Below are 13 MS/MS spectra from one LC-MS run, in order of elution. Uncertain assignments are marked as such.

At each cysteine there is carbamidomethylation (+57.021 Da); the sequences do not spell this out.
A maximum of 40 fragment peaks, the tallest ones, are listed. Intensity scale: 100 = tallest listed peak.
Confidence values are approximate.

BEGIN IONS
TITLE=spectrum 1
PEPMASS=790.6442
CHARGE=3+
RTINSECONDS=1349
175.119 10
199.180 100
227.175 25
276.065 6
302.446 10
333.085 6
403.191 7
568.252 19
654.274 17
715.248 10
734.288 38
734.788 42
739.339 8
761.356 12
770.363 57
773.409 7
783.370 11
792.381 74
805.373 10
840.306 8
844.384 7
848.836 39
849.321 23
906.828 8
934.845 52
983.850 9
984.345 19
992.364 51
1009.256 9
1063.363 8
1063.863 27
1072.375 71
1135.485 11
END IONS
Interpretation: LLCN[Deamidated]GDNDCGDQSDEANCRR, probability 0.85
Calculated mass: 2368.9067 Da
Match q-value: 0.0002
Peak annotations: {"y1+": 175.119, "y6+": 805.373, "y6++": 403.191, "y9+": 1135.485, "y9++": 568.252, "y11++": 654.274, "y12++": 734.288, "y14++": 848.836, "y16++": 934.845, "y17++": 992.364, "y18++": 1072.375, "b2+": 227.175, "b9+": 1063.363, "y14-NH3++": 840.306, "y17-NH3++": 983.850, "y18-NH3++": 1063.863, "a2+": 199.180, "CN[Deamidated] internal": 276.065, "CN[Deamidated]G internal": 333.085, "y12++ 13C": 734.788, "y17-NH3++ 13C": 984.345}

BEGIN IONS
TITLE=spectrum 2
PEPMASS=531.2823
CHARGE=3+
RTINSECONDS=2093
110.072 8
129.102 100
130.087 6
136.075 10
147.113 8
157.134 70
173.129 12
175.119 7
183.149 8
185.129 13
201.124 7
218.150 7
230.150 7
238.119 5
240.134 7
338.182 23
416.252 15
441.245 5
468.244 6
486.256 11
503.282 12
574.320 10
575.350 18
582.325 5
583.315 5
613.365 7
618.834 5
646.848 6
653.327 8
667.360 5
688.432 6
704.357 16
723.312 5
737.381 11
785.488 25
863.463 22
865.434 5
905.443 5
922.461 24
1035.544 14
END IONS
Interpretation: AIN[Deamidated]EKLGQYASPTAK, probability 0.99
Calculated mass: 1590.8253 Da
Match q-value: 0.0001
Peak annotations: {"y1+": 147.113, "y2+": 218.150, "y4+": 416.252, "y5+": 503.282, "y6+": 574.320, "y7+": 737.381, "y8+": 865.434, "y9+": 922.461, "y10+": 1035.544, "y11++": 582.325, "y12++": 646.848, "y13++": 704.357, "b2+": 185.129, "y1-H2O+": 129.102, "y1-NH3+": 130.087, "y2-NH3+": 201.124, "y5-NH3+": 486.256, "y9-NH3+": 905.443, "a2+": 157.134, "imm Y": 136.075}

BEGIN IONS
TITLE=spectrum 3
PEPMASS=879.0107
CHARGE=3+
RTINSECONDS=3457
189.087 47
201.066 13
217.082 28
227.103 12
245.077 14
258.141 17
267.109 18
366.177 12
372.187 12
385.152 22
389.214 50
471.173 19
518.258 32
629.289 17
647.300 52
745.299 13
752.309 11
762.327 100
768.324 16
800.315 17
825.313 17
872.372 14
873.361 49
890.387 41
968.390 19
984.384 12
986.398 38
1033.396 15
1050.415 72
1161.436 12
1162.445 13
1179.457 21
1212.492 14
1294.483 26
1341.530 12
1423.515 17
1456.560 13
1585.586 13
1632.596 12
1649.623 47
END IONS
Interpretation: DTWVEHW[Dioxidation]PEEDECQDEENQK, probability 0.80
Peak annotations: {"y3+": 389.214, "y4+": 518.258, "y5+": 647.300, "y6+": 762.327, "y7+": 890.387, "y8+": 1050.415, "y9+": 1179.457, "y10+": 1294.483, "y11+": 1423.515, "y13+": 1649.623, "y13++": 825.313, "b2+": 217.082, "b6+": 768.324, "b7+": 986.398, "b9+": 1212.492, "b10+": 1341.530, "b11+": 1456.560, "y2-NH3+": 258.141, "y3-NH3+": 372.187, "y5-H2O+": 629.289, "y6-NH3+": 745.299, "y7-H2O+": 872.372, "y7-NH3+": 873.361, "y8-NH3+": 1033.396, "y9-H2O+": 1161.436, "y13-NH3+": 1632.596, "b3-H2O+": 385.152, "b7-H2O+": 968.390, "a2+": 189.087, "PE internal": 227.103, "ED internal": 245.077, "EH internal": 267.109, "VEH internal": 366.177, "PEED internal": 471.173, "y9-H2O+ 13C": 1162.445}

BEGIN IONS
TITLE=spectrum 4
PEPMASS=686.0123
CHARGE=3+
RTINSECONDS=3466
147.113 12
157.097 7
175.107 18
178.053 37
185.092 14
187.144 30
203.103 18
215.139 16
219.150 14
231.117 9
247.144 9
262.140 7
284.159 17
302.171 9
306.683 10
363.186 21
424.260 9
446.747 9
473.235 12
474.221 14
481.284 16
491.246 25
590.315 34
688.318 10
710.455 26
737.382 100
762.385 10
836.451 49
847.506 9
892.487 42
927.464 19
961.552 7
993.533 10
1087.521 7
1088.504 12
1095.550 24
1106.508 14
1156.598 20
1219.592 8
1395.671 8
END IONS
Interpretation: TTVMVKN[Deamidated]EDSLVFVQTDK selected as M+1, probability 0.90
Calculated mass: 2054.0242 Da
Peak annotations: {"y1+": 147.113, "y2+": 262.140, "y3+": 363.186, "y4+": 491.246, "y5+": 590.315, "y6+": 737.382, "y7+": 836.451, "y12+": 1395.671, "y13++": 762.385, "b2+": 203.103, "b3+": 302.171, "b10+": 1106.508, "b11+": 1219.592, "y4-H2O+": 473.235, "y4-NH3+": 474.221, "b2-H2O+": 185.092, "b3-H2O+": 284.159, "b10-H2O+": 1088.504, "a2+": 175.107, "VF-CO internal": 219.150, "VM internal": 231.117, "VF internal": 247.144}

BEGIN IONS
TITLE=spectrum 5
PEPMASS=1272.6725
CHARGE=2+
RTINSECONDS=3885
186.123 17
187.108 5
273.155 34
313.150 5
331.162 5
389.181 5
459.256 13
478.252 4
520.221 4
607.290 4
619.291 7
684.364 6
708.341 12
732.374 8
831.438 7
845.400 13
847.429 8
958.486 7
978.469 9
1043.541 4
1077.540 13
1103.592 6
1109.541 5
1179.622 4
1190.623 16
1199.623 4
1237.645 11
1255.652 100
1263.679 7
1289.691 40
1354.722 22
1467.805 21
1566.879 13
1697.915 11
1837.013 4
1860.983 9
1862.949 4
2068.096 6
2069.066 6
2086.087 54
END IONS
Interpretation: SESLEIPISVVLPQRGTAEPFPR + a sodium ion in place of a proton (+21.982 Da) (site open), probability 0.35
Peak annotations: {"y11+": 1255.652, "y13+": 1467.805, "y14+": 1566.879, "b9+": 978.469, "b10+": 1077.540, "b12+": 1289.691, "y11-H2O+": 1237.645, "precursor-H2O++": 1263.679, "SV internal": 187.108}

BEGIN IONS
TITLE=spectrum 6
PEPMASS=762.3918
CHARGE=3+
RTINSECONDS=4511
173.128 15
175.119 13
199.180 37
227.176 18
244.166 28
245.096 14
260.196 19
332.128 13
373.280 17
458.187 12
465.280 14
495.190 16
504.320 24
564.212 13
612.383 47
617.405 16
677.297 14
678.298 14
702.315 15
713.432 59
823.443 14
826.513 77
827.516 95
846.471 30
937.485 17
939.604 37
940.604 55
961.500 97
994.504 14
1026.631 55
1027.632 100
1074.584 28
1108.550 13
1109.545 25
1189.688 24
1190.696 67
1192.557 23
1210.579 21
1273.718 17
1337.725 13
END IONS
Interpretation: IITHPNFNGN[Deamidated]TLDNDIMLIK selected as M+1, probability 0.90
Calculated mass: 2283.1569 Da
Peak annotations: {"y2+": 260.196, "y3+": 373.280, "y4+": 504.320, "y5+": 617.405, "y7+": 846.471, "y8+": 961.500, "y9+": 1074.584, "b2+": 227.176, "b4+": 465.280, "b7+": 823.443, "b8+": 937.485, "b9+": 994.504, "b11+": 1210.579, "a2+": 199.180, "LDND internal": 458.187}

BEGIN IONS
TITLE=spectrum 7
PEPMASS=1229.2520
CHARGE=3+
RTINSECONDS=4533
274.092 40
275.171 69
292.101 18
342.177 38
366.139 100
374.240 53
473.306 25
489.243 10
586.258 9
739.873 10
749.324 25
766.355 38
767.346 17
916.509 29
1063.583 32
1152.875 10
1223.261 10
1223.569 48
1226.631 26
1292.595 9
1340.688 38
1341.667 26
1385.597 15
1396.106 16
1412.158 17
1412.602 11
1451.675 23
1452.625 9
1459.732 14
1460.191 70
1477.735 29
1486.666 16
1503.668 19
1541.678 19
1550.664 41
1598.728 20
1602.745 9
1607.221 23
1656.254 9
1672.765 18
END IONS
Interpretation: NVQFNYPHTSVTDVTQNN[Deamidated]FHNYFGGSEIVVAGK selected as M+1, probability 0.65 or NVQFNYPHTSVTDVTQ[Deamidated]NNFHNYFGGSEIVVAGK selected as M+1, probability 0.20
Peak annotations for the first candidate: {"y3+": 275.171, "y4+": 374.240, "y5+": 473.306, "y10+": 916.509, "y11+": 1063.583, "y12+": 1226.631, "y13+": 1340.688, "y14+": 1477.735, "y24++": 1292.595, "y27++": 1460.191, "y29++": 1598.728, "b3+": 342.177, "b4+": 489.243, "b6+": 766.355, "b13+": 1503.668, "b14+": 1602.745, "b29++": 1656.254, "y14-H2O+": 1459.732, "y27-NH3++": 1451.675, "b5-NH3+": 586.258, "b6-NH3+": 749.324, "b13-NH3+": 1486.666, "b27-NH3++": 1541.678, "precursor-NH3+++": 1223.261}

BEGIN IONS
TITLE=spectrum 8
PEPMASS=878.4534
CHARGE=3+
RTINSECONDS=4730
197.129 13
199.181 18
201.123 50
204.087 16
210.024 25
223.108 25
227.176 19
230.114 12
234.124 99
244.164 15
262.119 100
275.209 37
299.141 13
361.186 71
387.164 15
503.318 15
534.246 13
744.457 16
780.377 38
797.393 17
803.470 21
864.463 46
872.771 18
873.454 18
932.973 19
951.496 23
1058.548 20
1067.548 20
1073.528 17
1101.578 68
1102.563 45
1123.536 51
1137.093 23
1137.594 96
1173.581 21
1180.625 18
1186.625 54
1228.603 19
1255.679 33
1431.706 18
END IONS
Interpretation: NFVASHIANILNSEELDIQDLKK with a sodium ion in place of a proton (+21.982 Da); the site is not settled, probability 0.40
Peak annotations: {"y2+": 275.209, "y4+": 503.318, "y6+": 744.457, "y16++": 932.973, "y19++": 1101.578, "y20++": 1137.093, "y21++": 1186.625, "b2+": 262.119, "b3+": 361.186, "b10+": 1067.548, "b11+": 1180.625, "b20++": 1123.536, "a2+": 234.124, "precursor-NH3+++": 872.771, "IL-CO internal": 199.181, "IL internal": 227.176}

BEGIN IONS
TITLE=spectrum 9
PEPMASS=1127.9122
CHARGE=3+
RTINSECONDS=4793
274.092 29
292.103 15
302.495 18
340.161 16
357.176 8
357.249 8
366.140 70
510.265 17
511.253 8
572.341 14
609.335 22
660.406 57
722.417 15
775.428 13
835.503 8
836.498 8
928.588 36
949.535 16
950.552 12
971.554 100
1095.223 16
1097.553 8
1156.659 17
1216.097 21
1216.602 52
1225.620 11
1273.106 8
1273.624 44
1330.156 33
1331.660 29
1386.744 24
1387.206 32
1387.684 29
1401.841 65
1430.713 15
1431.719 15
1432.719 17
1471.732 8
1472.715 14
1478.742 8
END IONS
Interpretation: VPNQGIIINPMLSDETNICN[Deamidated]GKPVDGLTTLR selected as M+1, probability 0.90
Calculated mass: 3379.7116 Da
Peak annotations: {"y6+": 660.406, "y7+": 775.428, "y9+": 971.554, "y11+": 1156.659, "y13+": 1431.719, "y22++": 1216.602, "y23++": 1273.624, "y24++": 1330.156, "y27++": 1471.732, "b6+": 609.335, "b7+": 722.417, "b8+": 835.503, "b9+": 949.535, "PNQ internal": 340.161, "PNQGI internal": 510.265, "y13+ 13C": 1432.719}

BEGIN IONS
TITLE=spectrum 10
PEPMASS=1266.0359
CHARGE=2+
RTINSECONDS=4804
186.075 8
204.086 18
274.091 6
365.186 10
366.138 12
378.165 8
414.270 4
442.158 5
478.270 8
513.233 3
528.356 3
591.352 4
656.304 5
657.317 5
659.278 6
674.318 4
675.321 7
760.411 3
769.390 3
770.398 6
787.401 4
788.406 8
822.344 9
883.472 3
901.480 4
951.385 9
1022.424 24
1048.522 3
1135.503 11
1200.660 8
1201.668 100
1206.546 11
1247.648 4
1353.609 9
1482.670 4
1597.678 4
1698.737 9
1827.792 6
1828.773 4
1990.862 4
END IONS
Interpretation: VYDYYETDEFAIAEYN[Ammonia-loss]APCSK, probability 0.70
Peak annotations: {"y6+": 659.278, "y7+": 822.344, "y8+": 951.385, "y9+": 1022.424, "y10+": 1135.503, "y11+": 1206.546, "y12+": 1353.609, "y13+": 1482.670, "y14+": 1597.678, "y15+": 1698.737, "y16+": 1827.792, "b3+": 378.165, "YDY internal": 442.158}

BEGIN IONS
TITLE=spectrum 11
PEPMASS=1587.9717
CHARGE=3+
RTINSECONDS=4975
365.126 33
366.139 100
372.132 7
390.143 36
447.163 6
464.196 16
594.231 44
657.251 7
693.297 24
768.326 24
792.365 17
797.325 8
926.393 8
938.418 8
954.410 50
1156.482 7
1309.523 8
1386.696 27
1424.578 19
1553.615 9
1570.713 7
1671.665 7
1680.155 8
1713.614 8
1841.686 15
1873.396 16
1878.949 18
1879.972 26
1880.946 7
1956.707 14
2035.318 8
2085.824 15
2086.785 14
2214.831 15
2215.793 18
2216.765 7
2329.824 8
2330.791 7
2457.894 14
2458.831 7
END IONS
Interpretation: DTWVEHWPEEDECQDEEN[Deamidated]QKQCQDLGAFTESM[Oxidation]VVFGCPN selected as M+1, probability 0.20 or DTWVEHWPEEDECQDEEN[Deamidated]QKQCQ[Deamidated]DLGAFTESM[Oxidation]VVFGCPN, probability 0.15 or DTWVEHWPEEDECQDEEN[Deamidated]QKQ[Deamidated]CQDLGAFTESM[Oxidation]VVFGCPN, probability 0.10 or DTWVEHWPEEDECQDEENQ[Deamidated]KQCQ[Deamidated]DLGAFTESM[Oxidation]VVFGCPN, probability 0.10
Peak annotations for the first candidate: {"y3+": 390.143, "y4+": 447.163, "y5+": 594.231, "y6+": 693.297, "y7+": 792.365, "b6+": 768.326, "b7+": 954.410, "b10+": 1309.523, "b11+": 1424.578, "b12+": 1553.615, "b13+": 1713.614, "b14+": 1841.686, "b15+": 1956.707, "b17+": 2214.831, "b18+": 2329.824, "b19+": 2457.894, "y3-H2O+": 372.132, "FGC internal": 365.126, "VFGC internal": 464.196}

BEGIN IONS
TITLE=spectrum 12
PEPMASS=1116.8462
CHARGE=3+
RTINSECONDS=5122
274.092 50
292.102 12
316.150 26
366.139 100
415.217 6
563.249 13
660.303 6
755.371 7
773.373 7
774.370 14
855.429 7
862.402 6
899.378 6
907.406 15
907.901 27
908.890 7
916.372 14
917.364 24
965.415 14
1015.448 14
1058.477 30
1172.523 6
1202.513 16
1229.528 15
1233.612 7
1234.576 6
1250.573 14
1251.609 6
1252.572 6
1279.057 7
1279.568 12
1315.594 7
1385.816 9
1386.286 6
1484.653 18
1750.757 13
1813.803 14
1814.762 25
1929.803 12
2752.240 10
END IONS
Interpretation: SLDFNTLVDNISVDPETGDLWVGCHPN[Deamidated]GM[Oxidation]K selected as M+1, probability 0.45 or SLDFNTLVDN[Deamidated]ISVDPETGDLWVGCHPN[Deamidated]GM[Oxidation]K, probability 0.40
Peak annotations for the first candidate: {"y5+": 563.249, "y8+": 917.364, "y10+": 1202.513, "y11+": 1315.594, "y16+": 1814.762, "y16++": 907.901, "y17+": 1929.803, "y17++": 965.415, "y19++": 1058.477, "y22++": 1229.528, "y23++": 1279.057, "b3+": 316.150, "y16-NH3++": 899.378, "b6-H2O+": 660.303, "b7-H2O+": 773.373, "b7-NH3+": 774.370, "ISVD internal": 415.217, "y23++ 13C": 1279.568}

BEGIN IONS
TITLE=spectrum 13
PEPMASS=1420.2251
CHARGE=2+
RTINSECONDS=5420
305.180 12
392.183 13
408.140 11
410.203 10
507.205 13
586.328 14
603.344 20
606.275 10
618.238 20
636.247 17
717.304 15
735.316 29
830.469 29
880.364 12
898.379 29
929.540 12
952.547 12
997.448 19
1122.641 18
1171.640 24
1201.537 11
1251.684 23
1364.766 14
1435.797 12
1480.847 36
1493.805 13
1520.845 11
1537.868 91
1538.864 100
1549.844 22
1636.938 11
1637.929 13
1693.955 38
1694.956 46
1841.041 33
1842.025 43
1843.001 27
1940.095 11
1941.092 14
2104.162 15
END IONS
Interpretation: EDYLDVYVFGVGPLVN[Deamidated]QVNINALASK selected as M+1, probability 0.65 or EDYLDVYVFGVGPLVNQ[Deamidated]VNINALASK selected as M+1, probability 0.20
Peak annotations for the first candidate: {"y3+": 305.180, "y6+": 603.344, "y8+": 830.469, "y9+": 929.540, "y15+": 1538.864, "y16+": 1637.929, "y17+": 1694.956, "y18+": 1842.025, "y19+": 1941.092, "y20+": 2104.162, "b3+": 408.140, "b5+": 636.247, "b6+": 735.316, "b7+": 898.379, "b8+": 997.448, "b10+": 1201.537, "y6-NH3+": 586.328, "y15-H2O+": 1520.845, "b5-H2O+": 618.238, "b6-H2O+": 717.304, "b7-H2O+": 880.364, "DYL internal": 392.183, "DYLD internal": 507.205}

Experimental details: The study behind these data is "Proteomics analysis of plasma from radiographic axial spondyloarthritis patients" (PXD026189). Species of origin: Homo sapiens. Plasma depleted of six abundant proteins (Hu6 affinity cartridge), short SDS-PAGE migration, single band excised, trypsin digestion, label-free LC-MS/MS on Q Exactive HF. Experimental condition: material: depleted plasma; treatment: adalimumab; clinical group: axial spondyloarthritis, non-responder. The digest was prepared with trypsin. Instrument: Q Exactive HF.